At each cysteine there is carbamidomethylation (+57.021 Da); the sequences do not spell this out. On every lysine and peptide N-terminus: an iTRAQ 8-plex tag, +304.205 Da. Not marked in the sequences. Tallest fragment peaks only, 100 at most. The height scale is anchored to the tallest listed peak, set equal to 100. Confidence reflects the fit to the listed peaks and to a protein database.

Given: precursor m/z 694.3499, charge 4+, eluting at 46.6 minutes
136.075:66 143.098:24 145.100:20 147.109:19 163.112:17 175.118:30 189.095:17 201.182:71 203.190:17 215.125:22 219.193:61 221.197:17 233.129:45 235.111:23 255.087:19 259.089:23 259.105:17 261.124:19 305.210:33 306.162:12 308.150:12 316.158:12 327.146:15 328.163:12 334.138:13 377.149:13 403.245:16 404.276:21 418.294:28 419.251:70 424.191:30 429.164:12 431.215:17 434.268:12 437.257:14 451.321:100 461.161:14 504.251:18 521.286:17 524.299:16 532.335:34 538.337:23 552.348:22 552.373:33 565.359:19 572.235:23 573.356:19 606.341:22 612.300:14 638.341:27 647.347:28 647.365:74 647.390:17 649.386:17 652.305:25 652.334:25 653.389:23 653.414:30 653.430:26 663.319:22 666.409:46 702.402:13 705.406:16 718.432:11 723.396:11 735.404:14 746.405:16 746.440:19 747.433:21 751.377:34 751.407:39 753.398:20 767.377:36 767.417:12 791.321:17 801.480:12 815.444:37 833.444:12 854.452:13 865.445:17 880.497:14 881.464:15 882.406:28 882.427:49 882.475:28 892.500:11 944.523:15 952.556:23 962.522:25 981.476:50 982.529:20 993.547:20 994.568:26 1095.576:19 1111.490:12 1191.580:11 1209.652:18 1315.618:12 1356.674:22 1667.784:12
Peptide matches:
1. NLDVSFDNFPYYLSENTK 99%
Modifications: only the fixed ones
Elemental formula: C113[13C]14H188N28[15N]2O39
Monoisotopic mass: 2773.4060 Da
Precursor mass error: -12.8 ppm
Bonds covered: 10 of 17
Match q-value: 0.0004
Observed mass: 2773.370 Da
Annotation:
ion	m/z
y1	451.32
y2	552.37
y3	666.41
y5	882.48
b1	419.25
b2	532.34
b3	647.37
b4	746.44
b7	1095.58
b9	1356.67
y3-NH3	649.39
y5-NH3	865.45
y8-H2O++	652.33
b5-H2O	815.44
b6-H2O	962.52
b8-H2O	1191.58
internal FDN	377.15
immonium Y	136.08

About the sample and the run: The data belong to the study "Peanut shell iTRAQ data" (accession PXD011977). Taxonomy: Arachis hypogaea. Sample conditions: run type: fraction series; material: shell; extract: high-pH reversed-phase peptide fraction; itraq channels: mixed treatment conditions. The digesting enzyme was trypsin. Mass spectrometer: TripleTOF 5600.